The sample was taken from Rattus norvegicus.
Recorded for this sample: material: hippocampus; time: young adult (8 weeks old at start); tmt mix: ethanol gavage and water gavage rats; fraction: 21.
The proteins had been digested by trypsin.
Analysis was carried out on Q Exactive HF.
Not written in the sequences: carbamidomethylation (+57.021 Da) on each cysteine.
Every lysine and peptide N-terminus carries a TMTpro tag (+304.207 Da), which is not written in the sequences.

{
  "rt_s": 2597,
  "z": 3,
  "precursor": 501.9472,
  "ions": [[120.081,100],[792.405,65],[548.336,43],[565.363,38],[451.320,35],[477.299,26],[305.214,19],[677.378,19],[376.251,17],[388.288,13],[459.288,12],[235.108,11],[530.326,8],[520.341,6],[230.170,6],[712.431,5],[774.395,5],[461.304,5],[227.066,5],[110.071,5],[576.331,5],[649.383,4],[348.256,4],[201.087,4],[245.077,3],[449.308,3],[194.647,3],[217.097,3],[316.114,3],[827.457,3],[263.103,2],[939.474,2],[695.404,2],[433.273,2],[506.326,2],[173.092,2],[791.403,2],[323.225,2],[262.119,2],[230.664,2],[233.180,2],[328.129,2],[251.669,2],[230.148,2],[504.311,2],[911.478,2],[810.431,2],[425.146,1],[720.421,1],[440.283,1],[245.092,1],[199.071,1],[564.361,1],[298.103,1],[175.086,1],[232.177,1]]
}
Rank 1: ATAEDFNK (confidence 0.99)
Mods: only the fixed ones; Precursor error: -1.9 ppm; Bond coverage: 7 of 7; Protein's organism: Rattus norvegicus; Observed mass: 1502.820 Da
Labelled peaks:
ion	m/z
immonium F	120.08
internal-TA	173.09
internal-AE	201.09
internal-ED-H2O	227.07
internal-DF-CO	235.11
internal-ED	245.08
internal-FN	262.12
internal-DF	263.10
internal-AED-H2O	298.10
intact tag	305.21
internal-AED	316.11
a1	348.26
b1	376.25
a2	449.31
y1	451.32
b2-H2O	459.29
b2	477.30
a3	520.34
b3-H2O	530.33
b3	548.34
y2	565.36
a4	649.38
b4	677.38
y3-NH3	695.40
y3	712.43
b5-H2O	774.40
b5	792.41
y4-NH3	810.43
y4	827.46
a6	911.48
b6	939.47